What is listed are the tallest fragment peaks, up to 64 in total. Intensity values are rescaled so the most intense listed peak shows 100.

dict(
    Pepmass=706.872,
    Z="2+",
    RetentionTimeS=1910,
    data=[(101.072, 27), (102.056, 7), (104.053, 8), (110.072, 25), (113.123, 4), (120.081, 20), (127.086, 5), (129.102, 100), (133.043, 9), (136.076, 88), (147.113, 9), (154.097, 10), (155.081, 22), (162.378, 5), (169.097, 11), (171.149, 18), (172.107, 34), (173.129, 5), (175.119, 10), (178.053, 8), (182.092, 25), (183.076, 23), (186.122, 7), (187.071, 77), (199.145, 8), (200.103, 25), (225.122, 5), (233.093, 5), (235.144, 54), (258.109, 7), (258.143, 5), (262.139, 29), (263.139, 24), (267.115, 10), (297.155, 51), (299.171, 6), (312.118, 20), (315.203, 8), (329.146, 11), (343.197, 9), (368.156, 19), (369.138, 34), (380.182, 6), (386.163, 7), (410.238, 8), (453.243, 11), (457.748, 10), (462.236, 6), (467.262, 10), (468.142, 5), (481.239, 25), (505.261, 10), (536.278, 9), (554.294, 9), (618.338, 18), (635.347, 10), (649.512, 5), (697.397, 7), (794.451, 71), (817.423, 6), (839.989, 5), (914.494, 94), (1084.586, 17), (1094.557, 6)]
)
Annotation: 262.14 y2 +KD, 505.26 y5 +GSV, 618.34 y6 +L, 914.49 y9 +PAQ, 457.75 y9(2+), 1084.59 y11 +GL, 200.10 b2 +QA, 329.15 b3 +E, 386.16 b4 +G, 343.20 y3-H2O, 182.09 b2-H2O, 183.08 b2-NH3, 312.12 b3-NH3, 368.16 b4-H2O, 369.14 b4-NH3, 481.24 b5-H2O, 101.07 a1, 172.11 a2, 258.11 internal-AEG, 258.14 internal-LGS, 297.16 internal-PAQ, 299.17 internal-QLG, 315.20 internal-SVK, 410.24 internal-LPAQ, 467.26 internal-PAQLG, 554.29 internal-PAQLGS, 102.06 E immonium
Sequence: QAEGLPAQLGSVKD (0.99)
Elemental formula: C60H101N17O22
Calculated mass: 1411.7307 Da
Explained intensity: 44%
Bond coverage: 7 of 13
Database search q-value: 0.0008
Neutral mass: 1411.729 Da
Order not fixed by the main ion series: Q1-A2, P6-Q8, G10-V12, K13-D14

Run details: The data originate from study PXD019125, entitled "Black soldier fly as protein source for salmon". The sample was taken from Salmo salar. Skin mucus soluble protein (20 µg in PBS, pH 8 with ammonium bicarbonate) digested with trypsin overnight; nanoLC (Ultimate 3000) coupled to Q Exactive LC-MS/MS; MaxQuant label-free (MaxLFQ) quantification against salmon proteome. Experimental condition: material: skin mucus; time: 7 weeks of feeding. The enzyme used for digestion was trypsin. These are HCD spectra acquired on Q Exactive.